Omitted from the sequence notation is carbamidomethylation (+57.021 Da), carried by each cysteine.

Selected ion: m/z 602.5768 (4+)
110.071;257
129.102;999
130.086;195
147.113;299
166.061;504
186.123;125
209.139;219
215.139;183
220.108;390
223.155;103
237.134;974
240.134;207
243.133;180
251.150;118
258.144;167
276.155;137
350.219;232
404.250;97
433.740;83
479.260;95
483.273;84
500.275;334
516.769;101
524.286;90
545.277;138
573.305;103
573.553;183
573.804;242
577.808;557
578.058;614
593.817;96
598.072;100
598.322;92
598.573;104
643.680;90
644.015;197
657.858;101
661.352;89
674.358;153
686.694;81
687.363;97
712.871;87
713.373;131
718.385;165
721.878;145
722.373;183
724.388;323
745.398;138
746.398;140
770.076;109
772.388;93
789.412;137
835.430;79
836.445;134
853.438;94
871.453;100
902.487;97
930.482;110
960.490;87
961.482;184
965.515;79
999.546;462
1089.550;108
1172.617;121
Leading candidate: VHLEKETKEEGKPLQQEKEK
Estimated confidence: confident, 99%
Theoretical neutral mass: 2406.2755 Da
Matched intensity: 73%
Backbone bonds with an ion: 14 of 19
Protein's organism: Homo sapiens
Neutral mass: 2406.278 Da
Stretches of unproven order: K5-E6, E9-K12, Q16-E17
Peak assignments: 110.071 -> imm(H), 129.102 -> y1-H2O+, 130.086 -> y1-NH3+, 147.113 -> y1+, 186.123 -> int GK, 209.139 -> a2+, 215.139 -> int LE-CO, 223.155 -> int HL-CO, 237.134 -> b2+, 240.134 -> b4++, 243.133 -> int LE, 251.150 -> int HL, 258.144 -> y2-H2O+, 276.155 -> y2+, 350.219 -> b3+, 404.250 -> y3+, 479.260 -> b4+, 483.273 -> b8++, 500.275 -> y8++, 524.286 -> y13+++, 577.808 -> y19++++, 578.058 -> y19++++ 13C, 598.072 -> precursor-H2O++++, 598.322 -> precursor-NH3++++, 598.573 -> precursor-NH3++++ 13C, 643.680 -> y16+++, 644.015 -> y16+++ 13C, 661.352 -> y5+, 686.694 -> y17+++, 712.871 -> y12-H2O++, 713.373 -> y12-H2O++ 13C, 718.385 -> b6-H2O+, 721.878 -> y12++, 722.373 -> y12++ 13C, 724.388 -> y18+++, 770.076 -> y19+++, 772.388 -> y6-NH3+, 789.412 -> y6+, 836.445 -> y14++, 902.487 -> y7+, 999.546 -> y8+

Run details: Biological source: Homo sapiens. Recorded for this sample: clinical group: histologically normal; time: adult; material: frontal cortex; extract: basic reversed-phase peptide fractionation; method: basic reversed-phase fractionation, LTQ Orbitrap Elite; fraction: 05. The digest was prepared with trypsin. Which fragmentation method? HCD.